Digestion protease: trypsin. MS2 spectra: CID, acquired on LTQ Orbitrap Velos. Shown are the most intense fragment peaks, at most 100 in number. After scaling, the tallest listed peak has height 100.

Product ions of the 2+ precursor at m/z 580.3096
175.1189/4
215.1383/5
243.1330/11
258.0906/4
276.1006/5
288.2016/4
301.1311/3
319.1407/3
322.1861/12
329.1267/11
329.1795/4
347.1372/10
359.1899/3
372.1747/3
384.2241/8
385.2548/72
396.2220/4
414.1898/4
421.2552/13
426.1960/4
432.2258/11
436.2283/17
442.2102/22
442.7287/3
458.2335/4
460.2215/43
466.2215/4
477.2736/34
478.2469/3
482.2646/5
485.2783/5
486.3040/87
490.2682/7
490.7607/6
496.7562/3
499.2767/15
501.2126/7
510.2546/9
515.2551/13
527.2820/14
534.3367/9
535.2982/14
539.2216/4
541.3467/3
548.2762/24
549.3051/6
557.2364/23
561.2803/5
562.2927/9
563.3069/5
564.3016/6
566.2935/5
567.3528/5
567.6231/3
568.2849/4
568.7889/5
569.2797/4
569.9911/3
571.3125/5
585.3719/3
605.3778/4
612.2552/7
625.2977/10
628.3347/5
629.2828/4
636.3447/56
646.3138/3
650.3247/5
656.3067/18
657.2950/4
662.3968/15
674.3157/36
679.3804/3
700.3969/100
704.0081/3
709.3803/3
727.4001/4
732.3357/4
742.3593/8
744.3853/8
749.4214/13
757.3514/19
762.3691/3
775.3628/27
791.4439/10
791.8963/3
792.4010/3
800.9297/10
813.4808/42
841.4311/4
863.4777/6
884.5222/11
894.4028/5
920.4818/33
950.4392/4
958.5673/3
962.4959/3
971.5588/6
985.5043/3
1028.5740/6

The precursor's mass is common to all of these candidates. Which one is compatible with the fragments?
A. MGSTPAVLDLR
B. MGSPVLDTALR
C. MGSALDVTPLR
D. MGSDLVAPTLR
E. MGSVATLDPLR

C, peptide MGSALDVTPLR.

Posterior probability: 99%
Ions assigned: 175.1189 is y_1; 258.0906 is b_3-18; 276.1006 is b_3; 288.2016 is y_2; 319.1407 is a_4; 329.1267 is b_4-18; 329.1795 is int GSAL; 347.1372 is b_4; 385.2548 is y_3; 432.2258 is a_5; 442.2102 is b_5-18; 460.2215 is b_5; 477.2736 is y_9-18^2; 486.3040 is y_4; 557.2364 is b_6-18; 585.3719 is y_5; 656.3067 is b_7-18; 674.3157 is b_7; 700.3969 is y_6; 757.3514 is b_8-18; 775.3628 is b_8; 813.4808 is y_7; 884.5222 is y_8; 971.5588 is y_9; 985.5043 is b_10; 1028.5740 is y_10